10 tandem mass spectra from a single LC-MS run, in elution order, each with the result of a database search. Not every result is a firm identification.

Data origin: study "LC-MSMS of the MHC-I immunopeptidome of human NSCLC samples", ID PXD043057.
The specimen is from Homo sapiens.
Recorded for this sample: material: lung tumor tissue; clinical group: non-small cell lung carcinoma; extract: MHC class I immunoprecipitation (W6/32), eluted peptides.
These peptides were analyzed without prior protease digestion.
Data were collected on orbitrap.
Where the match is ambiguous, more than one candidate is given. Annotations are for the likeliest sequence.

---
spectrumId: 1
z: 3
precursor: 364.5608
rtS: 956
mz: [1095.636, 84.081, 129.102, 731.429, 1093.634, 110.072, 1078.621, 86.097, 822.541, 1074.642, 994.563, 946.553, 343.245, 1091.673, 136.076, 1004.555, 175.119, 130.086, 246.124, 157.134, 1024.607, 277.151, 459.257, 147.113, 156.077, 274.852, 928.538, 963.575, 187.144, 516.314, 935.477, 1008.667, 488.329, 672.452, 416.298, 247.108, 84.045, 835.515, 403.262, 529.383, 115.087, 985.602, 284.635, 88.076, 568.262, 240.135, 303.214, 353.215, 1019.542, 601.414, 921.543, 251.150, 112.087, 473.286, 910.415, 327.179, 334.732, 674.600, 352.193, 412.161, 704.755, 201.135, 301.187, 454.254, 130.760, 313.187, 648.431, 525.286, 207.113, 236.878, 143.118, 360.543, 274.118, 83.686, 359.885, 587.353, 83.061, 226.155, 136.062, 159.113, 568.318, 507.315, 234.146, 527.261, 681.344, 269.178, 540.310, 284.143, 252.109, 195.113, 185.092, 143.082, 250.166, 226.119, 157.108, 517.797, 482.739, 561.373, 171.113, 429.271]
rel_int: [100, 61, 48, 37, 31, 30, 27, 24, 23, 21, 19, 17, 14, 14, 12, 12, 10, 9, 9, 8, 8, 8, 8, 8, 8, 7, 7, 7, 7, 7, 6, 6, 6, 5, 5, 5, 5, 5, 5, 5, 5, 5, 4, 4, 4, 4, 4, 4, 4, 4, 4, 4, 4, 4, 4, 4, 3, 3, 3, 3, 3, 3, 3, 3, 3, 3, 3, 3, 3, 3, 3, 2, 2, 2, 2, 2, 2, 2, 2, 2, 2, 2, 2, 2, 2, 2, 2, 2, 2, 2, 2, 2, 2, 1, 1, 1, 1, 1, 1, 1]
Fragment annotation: 147.113 y1 | 488.329 y4 | 601.414 y5 | 672.452 y6 | 835.515 y7 | 963.575 y8 | 473.286 b8²⁺ | 129.102 y1-H2O | 130.086 y1-NH3 | 946.553 y8-NH3 | 240.135 b2-NH3 | 928.538 b8-NH3 | 1091.673 parent | 84.045 imm(Q-NH3) | 84.081 imm(K-NH3) | 86.097 imm(L/I) | 112.087 imm(R-NH3) | 136.076 imm(Y)
Interpretation: KQYALGRKK
Match probability: 0.90
PTMs: none
Monoisotopic mass: 1090.6611 Da

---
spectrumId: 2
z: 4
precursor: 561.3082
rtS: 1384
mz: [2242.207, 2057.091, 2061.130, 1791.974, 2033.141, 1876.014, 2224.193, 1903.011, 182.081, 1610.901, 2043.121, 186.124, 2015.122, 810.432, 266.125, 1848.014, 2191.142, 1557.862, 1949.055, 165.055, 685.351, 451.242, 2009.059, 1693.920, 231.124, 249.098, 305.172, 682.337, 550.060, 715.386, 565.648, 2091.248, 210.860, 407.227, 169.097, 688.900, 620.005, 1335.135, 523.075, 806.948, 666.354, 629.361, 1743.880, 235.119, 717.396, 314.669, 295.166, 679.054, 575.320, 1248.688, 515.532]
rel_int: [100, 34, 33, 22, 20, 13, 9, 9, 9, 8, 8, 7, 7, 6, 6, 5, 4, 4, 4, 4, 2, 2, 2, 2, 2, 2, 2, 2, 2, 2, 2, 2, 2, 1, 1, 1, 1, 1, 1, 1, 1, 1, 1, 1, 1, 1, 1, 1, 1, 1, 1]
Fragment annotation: no assignments
Interpretation: unknown

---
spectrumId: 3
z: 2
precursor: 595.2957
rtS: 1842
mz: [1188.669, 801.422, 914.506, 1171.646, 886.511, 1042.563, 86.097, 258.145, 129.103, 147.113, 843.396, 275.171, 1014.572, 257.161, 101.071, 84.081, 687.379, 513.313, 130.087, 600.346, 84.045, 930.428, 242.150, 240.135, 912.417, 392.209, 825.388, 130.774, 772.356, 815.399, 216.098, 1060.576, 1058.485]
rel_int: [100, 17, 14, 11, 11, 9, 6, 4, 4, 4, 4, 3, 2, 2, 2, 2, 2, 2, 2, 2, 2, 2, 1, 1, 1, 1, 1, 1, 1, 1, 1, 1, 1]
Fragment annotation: no assignments
Interpretation: unidentified
Seems to contain ions of: RLSGVSSNIQK, 2+, precursor 594.84. Ions: 147.113 y1 | 275.171 y2 | 513.313 b5 | 600.346 b6 | 687.379 b7 | 801.422 b8 | 914.506 b9 | 1042.563 b10

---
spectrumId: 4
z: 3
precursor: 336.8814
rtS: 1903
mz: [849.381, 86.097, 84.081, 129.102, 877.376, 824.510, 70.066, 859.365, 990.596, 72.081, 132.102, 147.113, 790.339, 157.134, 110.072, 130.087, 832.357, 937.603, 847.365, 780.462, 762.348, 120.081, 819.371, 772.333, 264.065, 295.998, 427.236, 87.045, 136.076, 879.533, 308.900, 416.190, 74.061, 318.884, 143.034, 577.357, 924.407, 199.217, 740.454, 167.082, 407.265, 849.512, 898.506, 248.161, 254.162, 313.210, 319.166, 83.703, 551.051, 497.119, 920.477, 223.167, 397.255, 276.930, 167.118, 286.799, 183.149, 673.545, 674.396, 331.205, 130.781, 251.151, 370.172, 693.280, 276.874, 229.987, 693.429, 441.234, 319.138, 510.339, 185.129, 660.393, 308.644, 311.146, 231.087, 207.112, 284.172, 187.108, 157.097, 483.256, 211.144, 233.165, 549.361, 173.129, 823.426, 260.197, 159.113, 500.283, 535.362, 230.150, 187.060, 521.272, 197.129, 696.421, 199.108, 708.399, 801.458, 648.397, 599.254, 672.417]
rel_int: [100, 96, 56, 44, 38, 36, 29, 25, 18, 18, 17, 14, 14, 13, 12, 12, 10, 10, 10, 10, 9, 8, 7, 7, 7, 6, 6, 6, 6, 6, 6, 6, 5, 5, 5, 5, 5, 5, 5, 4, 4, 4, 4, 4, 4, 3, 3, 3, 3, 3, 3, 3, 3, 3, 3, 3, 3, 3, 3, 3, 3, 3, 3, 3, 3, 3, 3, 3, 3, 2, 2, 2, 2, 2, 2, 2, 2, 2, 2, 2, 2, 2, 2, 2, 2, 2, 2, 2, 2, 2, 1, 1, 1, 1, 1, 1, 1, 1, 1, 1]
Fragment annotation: 147.113 y1 | 74.061 y1²⁺ | 248.161 y2 | 824.510 y7 | 937.603 y8 | 185.129 b2 | 648.397 b6 | 129.102 y1-H2O | 130.087 y1-NH3 | 230.150 y2-H2O | 167.118 b2-H2O | 157.134 a2 | 331.205 parent-NH3³⁺ | 84.081 imm(K-NH3) | 86.097 imm(L/I) | 110.072 imm(H)
Interpretation: ALHRGLLTK
Match probability: 0.55
Apparently also in the isolation window: KVSSAKFLK, 3+, precursor 336.55. Ions: 260.197 y2 | 407.265 y3 | 535.362 y4 | 693.429 y6 | 780.462 y7 | 879.533 y8

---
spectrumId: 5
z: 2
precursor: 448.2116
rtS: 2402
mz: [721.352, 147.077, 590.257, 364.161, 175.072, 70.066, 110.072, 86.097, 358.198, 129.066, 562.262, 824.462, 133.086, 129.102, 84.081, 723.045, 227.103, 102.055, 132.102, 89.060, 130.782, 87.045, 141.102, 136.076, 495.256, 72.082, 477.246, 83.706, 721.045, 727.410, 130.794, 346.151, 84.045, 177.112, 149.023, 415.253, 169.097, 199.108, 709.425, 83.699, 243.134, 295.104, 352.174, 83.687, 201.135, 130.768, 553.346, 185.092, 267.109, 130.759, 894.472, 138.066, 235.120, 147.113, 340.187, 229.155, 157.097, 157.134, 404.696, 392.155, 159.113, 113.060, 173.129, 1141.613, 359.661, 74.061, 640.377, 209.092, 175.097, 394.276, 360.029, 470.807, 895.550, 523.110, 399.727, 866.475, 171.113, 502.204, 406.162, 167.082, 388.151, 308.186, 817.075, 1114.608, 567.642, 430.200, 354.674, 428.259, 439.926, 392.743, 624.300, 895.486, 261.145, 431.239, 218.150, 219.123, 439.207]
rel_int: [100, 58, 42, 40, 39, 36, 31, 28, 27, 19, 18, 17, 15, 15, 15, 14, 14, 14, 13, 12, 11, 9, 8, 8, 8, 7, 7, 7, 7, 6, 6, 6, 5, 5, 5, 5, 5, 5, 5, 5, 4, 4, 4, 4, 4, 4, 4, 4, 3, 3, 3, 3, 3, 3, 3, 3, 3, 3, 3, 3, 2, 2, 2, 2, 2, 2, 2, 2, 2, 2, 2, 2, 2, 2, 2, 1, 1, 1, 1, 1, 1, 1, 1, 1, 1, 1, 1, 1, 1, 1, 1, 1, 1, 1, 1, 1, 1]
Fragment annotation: 132.102 y1 | 261.145 y2 | 358.198 y3 | 495.256 y4 | 624.300 y5 | 721.352 y6 | 404.696 y7²⁺ | 175.072 b2 | 243.134 y2-H2O | 340.187 y3-H2O | 477.246 y4-H2O | 352.174 y6-H2O²⁺ | 147.077 a2 | 439.207 parent-H2O²⁺ | 157.097 int(SP-CO) | 167.082 int(SP-H2O) | 185.092 int(SP) | 199.108 int(PE-CO) | 209.092 int(PE-H2O) | 227.103 int(PE) | 235.120 int(HP) | 267.109 int(EH) | 346.151 int(PEH-H2O) | 364.161 int(PEH) | 590.257 int(PEHPE) | 70.066 imm(P) | 84.045 imm(E-H2O) | 86.097 imm(L/I) | 102.055 imm(E) | 110.072 imm(H)
Interpretation: SSPEHPEL
Match probability: 0.99
PTMs: none
Monoisotopic mass: 894.4083 Da

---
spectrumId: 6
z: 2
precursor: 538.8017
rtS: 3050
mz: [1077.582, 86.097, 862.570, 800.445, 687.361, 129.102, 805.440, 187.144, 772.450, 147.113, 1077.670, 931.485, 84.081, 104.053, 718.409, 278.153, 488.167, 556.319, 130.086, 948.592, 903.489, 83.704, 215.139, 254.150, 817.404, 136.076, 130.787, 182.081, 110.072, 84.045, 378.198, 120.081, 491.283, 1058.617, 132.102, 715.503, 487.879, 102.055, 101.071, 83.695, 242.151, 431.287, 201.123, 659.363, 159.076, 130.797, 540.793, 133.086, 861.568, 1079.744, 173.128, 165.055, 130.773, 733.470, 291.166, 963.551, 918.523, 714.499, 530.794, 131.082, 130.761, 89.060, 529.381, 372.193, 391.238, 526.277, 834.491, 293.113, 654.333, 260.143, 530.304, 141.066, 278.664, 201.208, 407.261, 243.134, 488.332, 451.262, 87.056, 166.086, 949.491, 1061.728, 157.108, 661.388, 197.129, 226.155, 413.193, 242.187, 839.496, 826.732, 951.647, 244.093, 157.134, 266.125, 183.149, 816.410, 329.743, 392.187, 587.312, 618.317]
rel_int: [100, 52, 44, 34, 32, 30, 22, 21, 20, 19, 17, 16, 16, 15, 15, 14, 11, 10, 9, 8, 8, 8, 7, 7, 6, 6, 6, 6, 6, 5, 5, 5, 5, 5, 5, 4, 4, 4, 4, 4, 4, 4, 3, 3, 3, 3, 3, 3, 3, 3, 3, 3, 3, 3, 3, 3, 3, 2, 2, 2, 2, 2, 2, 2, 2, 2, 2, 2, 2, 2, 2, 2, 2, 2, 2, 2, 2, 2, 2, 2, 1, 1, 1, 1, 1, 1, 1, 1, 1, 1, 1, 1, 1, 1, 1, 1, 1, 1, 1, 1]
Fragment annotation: 147.113 y1 | 291.166 y3 | 378.198 y4 | 491.283 y5 | 661.388 y7 | 718.409 y8 | 805.440 y9 | 918.523 y10 | 159.076 b2 | 129.102 y1-H2O | 130.086 y1-NH3 | 141.066 b2-H2O | 254.150 b3-H2O | 131.082 a2 | 84.081 imm(K-NH3) | 86.097 imm(L/I)
Interpretation: GTLSGGILSSGK
Match probability: 0.99
PTMs: none
Monoisotopic mass: 1075.5873 Da

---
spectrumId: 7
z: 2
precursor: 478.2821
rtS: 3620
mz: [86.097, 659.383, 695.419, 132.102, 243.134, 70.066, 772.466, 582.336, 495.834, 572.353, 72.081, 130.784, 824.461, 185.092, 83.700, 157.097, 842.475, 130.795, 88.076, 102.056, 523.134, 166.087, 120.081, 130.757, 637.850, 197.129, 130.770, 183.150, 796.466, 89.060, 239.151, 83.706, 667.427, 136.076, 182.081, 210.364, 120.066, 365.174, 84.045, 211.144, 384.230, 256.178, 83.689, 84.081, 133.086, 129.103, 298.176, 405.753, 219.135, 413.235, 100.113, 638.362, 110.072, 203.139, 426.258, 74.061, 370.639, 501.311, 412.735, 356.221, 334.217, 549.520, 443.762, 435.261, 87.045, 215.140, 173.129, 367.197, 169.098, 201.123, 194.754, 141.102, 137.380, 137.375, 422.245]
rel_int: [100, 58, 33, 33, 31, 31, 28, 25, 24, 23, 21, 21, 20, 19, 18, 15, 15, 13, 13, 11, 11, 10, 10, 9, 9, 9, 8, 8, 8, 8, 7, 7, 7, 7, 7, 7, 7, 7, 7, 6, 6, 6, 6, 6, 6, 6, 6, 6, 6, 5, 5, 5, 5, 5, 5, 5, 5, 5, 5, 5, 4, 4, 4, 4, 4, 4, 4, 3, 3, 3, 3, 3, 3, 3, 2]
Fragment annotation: no assignments
Interpretation: no reliable match

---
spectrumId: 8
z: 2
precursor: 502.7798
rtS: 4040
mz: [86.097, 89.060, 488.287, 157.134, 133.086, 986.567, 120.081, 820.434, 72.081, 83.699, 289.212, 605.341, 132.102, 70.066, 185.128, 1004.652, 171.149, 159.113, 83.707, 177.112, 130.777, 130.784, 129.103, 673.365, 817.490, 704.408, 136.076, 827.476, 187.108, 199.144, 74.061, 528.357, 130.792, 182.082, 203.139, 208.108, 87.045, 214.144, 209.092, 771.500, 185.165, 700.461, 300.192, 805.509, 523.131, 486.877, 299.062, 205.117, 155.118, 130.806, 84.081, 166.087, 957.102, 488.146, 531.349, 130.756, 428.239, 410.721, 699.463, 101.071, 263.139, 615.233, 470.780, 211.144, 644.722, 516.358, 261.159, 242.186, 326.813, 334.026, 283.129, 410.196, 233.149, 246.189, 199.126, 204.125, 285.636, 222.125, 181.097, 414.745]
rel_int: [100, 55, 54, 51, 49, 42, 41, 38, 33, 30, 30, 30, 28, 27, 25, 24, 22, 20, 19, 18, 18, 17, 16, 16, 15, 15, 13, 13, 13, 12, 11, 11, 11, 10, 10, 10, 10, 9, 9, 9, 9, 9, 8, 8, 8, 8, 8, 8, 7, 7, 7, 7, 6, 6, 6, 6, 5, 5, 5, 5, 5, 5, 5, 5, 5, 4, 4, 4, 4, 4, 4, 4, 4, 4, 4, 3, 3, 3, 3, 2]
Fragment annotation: no assignments
Interpretation: no reliable match

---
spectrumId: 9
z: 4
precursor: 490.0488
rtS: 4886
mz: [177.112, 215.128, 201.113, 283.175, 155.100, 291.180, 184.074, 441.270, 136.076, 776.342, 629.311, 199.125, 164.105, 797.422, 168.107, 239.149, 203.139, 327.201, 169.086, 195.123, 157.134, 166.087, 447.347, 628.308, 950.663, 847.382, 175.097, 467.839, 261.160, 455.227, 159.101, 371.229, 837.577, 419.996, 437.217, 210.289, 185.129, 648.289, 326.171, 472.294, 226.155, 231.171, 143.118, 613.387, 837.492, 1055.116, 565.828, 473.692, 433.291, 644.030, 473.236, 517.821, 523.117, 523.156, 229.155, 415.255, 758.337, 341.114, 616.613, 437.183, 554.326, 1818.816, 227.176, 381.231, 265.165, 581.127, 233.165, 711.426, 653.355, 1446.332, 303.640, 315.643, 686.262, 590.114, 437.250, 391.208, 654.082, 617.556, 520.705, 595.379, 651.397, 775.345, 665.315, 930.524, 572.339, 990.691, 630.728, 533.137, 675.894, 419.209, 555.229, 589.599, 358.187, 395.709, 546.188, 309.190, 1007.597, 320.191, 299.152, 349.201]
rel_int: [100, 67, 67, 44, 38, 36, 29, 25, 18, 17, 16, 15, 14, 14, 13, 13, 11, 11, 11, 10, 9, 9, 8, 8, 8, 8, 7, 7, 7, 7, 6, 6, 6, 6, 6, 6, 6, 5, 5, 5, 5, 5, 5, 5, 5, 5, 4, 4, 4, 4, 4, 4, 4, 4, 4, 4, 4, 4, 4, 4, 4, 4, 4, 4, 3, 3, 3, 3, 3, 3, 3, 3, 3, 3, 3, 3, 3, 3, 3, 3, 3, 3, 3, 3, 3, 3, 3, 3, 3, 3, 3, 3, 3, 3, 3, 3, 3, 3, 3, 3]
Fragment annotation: no assignments
Interpretation: unknown

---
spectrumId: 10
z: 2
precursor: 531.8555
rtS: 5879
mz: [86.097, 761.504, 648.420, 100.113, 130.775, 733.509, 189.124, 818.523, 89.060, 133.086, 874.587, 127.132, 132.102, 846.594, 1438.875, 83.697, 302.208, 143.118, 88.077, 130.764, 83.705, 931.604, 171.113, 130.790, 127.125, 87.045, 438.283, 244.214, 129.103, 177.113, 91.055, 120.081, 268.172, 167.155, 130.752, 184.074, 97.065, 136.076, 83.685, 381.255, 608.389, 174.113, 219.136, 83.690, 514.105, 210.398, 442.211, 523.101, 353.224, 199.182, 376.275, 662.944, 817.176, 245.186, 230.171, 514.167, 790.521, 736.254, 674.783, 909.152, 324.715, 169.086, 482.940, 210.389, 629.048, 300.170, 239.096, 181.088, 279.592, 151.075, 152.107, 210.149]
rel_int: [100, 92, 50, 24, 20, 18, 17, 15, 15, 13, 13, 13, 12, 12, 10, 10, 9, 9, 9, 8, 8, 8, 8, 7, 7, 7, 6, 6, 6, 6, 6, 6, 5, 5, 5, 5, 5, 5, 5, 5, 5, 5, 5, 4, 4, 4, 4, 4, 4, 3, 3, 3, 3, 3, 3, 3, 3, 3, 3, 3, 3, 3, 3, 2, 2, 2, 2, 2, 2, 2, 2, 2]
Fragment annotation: 132.102 y1 | 189.124 y2 | 302.208 y3 | 438.283 b4 | 268.172 b5²⁺ | 648.420 b6 | 324.715 b6²⁺ | 761.504 b7 | 381.255 b7²⁺ | 874.587 b8 | 931.604 b9 | 171.113 y2-H2O | 733.509 a7 | 846.594 a8 | 86.097 imm(L/I)
Interpretation: RPALPLILGL
Match probability: 0.95
PTMs: none
Monoisotopic mass: 1061.6961 Da